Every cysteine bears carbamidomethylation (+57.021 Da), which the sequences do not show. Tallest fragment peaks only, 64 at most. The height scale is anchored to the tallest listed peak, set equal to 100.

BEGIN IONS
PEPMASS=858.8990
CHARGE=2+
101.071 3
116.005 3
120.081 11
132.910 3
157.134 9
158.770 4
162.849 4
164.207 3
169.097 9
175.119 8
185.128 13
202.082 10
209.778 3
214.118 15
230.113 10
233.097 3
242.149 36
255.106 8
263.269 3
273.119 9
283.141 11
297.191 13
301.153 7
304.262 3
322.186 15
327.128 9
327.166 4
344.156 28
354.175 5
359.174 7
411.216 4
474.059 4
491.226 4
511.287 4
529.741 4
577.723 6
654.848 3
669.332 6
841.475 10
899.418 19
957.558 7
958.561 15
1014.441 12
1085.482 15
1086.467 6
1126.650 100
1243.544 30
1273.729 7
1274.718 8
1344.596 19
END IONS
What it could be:
#1 LAGMTGTADTEAFEFR | firm
Modified residues: none
Formula: C74H113N19O26S
Error: +0.6 ppm
Bond coverage: 10 of 15
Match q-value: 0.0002
Observed mass: 1715.783 Da
Labelled peaks:
242.15 b3
1243.54 y11
899.42 y7
1344.60 y12
1085.48 y9
322.19 y2
185.13 b2
1014.44 y8
120.08 immonium F
230.11 int GTA
157.13 a2
175.12 y1
669.33 y5

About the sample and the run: enzyme=trypsin. Analysis was carried out on Orbitrap Fusion. Where isotope peaks gave a fragment's charge, it was converted to its singly charged m/z.